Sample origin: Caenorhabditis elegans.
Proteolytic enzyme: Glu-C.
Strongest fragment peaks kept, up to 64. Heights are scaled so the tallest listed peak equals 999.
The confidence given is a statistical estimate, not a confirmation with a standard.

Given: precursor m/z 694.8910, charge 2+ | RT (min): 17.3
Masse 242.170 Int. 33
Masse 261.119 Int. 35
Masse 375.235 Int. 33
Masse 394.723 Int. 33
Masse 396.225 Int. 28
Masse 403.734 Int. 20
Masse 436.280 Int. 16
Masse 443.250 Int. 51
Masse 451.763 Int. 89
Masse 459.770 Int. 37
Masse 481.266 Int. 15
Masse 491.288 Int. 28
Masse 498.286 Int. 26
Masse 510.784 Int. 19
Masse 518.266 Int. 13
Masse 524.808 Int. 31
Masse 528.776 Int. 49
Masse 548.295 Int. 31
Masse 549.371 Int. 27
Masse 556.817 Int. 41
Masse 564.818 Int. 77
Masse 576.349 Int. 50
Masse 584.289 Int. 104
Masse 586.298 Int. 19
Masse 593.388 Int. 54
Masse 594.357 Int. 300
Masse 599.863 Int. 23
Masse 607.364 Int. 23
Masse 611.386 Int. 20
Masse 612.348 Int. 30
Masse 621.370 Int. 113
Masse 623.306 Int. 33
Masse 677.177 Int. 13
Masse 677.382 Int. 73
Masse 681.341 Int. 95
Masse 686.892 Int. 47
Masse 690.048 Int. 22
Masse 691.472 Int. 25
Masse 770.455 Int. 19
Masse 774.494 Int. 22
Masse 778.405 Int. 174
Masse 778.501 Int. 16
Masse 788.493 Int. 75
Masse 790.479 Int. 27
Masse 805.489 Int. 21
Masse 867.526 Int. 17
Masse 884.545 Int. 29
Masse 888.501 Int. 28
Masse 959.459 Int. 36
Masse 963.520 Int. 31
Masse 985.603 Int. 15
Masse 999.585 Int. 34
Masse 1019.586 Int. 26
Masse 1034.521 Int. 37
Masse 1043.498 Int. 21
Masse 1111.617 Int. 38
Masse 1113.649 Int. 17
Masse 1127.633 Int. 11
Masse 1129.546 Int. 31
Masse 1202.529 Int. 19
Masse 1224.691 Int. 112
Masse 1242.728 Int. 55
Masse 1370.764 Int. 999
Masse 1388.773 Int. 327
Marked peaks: 584.289 y5, 681.341 y6, 778.405 y7, 1019.586 y9, 611.386 b5, 805.489 b7, 999.585 b9, 564.818 b10 2+, 621.370 b11 2+, 1242.728 y11-H2O, 481.266 b4-NH3, 593.388 b5-H2O, 594.357 b5-NH3, 884.545 b8-H2O, 491.288 b9-H2O 2+, 1111.617 b10-NH3, 1224.691 b11-NH3, 612.348 b11-H2O 2+, 1388.773 prec
Best hit: QQLKIPPPPEIE
Confidence: 0.99
Calculated mass: 1387.7711 Da
Mass error: -2.6 ppm
Share of listed intensity explained: 41%
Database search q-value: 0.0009
Protein: Early ELOngation arrest (eelo-1, Q9BKQ7)
Taxon: Caenorhabditis elegans
Precursor neutral mass: 1387.767 Da